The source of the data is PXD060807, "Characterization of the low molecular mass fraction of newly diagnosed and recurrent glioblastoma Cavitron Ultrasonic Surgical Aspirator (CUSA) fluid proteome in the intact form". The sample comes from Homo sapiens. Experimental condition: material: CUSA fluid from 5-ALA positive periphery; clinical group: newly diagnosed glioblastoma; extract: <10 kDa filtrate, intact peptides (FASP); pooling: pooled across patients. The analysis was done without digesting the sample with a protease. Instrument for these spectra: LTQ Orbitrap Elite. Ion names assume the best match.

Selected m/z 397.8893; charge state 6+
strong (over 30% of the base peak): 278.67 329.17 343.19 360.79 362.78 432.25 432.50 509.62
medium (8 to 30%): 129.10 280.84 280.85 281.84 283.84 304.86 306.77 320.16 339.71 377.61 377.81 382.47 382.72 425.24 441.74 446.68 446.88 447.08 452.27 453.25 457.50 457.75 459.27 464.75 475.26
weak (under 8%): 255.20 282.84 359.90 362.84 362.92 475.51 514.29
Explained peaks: y4^2 = 278.67 | y5^2 +E = 343.19 | y7^2 +KD = 464.75 | y8^2 +V = 514.29 | y11^3 +KAK = 452.27 | y13^3 +GD = 509.62 | b6^2 = 329.17 | b6-H2O^2 = 320.16
Proposed peptide: RKAEGDAKGDKAKVKDEPQRR, probability 90%
Calculated monoisotopic mass: 2381.2888 Da
Intensity explained: 23%
Protein match: Non-histone chromosomal protein HMG-17 (HMGN2, P05204)